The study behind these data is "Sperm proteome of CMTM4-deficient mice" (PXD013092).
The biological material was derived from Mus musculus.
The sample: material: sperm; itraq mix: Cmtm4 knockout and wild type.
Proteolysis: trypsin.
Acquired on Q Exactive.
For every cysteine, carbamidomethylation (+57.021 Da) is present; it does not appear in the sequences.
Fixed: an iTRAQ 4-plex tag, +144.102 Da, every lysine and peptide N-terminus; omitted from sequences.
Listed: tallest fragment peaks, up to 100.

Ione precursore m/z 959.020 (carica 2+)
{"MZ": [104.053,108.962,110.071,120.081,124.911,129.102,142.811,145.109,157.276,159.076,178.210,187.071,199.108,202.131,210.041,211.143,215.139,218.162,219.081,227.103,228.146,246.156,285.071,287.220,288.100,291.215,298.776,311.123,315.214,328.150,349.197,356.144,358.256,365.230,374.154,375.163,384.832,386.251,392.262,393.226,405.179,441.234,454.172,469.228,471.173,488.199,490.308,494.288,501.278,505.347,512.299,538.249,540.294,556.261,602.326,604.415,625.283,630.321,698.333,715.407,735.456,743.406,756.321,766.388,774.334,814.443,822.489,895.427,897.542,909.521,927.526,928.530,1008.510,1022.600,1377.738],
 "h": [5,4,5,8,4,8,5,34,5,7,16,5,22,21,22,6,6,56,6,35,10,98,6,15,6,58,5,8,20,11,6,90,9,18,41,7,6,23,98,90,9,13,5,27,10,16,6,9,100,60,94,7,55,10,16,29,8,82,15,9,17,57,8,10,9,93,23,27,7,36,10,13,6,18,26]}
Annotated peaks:
| m/z | ion |
|---|---|
| 291.215 | y1 |
| 392.262 | y2 |
| 505.347 | y3 |
| 604.415 | y4 |
| 735.456 | y5 |
| 822.489 | y6 |
| 909.521 | y7 |
| 1022.600 | y8 |
| 1377.738 | y11 |
| 246.156 | b1 |
| 393.226 | b2 |
| 540.294 | b3 |
| 766.388 | b5 |
| 895.427 | b6 |
| 1008.510 | b7 |
| 218.162 | a1 |
| 365.230 | a2 |
| 512.299 | a3 |
| 199.108 | internal-PE-CO |
| 215.139 | internal-LT |
| 219.081 | internal-SM |
| 227.103 | internal-PE |
| 356.144 | internal-PEE |
| 405.179 | internal-SSMV |
| 469.228 | internal-PEEI |
| 556.261 | internal-PEEIS |
| 104.053 | immonium M |
| 120.081 | immonium F |
| 145.109 | tag ion |
Ranking: {"TFFPEEISSMVLTK": "very high, 99%"}
Modified residues: only the fixed ones
Calculated monoisotopic mass: 1916.0209 Da
Explained intensity: 58%
Bond coverage: 12 of 13
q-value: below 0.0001
Precursor neutral mass: 1916.025 Da
Residues the ladder does not order: P4-E5